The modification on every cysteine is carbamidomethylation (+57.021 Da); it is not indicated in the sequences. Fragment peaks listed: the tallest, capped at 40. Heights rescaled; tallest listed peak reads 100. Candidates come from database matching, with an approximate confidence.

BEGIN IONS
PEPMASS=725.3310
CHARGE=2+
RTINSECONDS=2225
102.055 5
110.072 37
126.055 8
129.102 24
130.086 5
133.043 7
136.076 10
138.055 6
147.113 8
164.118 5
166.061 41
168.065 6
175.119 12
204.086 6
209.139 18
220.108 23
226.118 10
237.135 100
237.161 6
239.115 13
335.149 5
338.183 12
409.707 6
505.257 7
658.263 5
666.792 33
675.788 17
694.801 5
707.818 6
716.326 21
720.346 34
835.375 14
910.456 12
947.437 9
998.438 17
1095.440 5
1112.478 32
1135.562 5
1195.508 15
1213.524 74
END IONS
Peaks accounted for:
ion	m/z
y1 +R	175.119
y2 +C	335.149
y4 +GI	505.257
y6 +SQ	720.346
y7 +D	835.375
y8 +Y	998.438
y9 +N	1112.478
y10 +T	1213.524
b2 +VH	237.135
b3 +T	338.183
y9-NH3	1095.440
y10-H2O	1195.508
y11-H2O^2+	666.792
a2	209.139
precursor-H2O^2+	716.326
internal-HT	239.115
H immonium	110.072
C(cam) immonium	133.043
Y immonium	136.076
Top candidate: VHTNYDSQGICR (very high)
Mods: only the fixed ones | Intensity explained: 68% | Bond coverage: 8 of 11 | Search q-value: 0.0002 | Precursor neutral mass: 1448.647 Da | Residues whose order the peaks leave open: V1-H2, S7-Q8, G9-I10

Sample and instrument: The origin of the sample is Dreissena rostriformis bugensis. Sample conditions: material: digestive gland. The protease used was trypsin. Analysis was carried out on Q Exactive HF-X.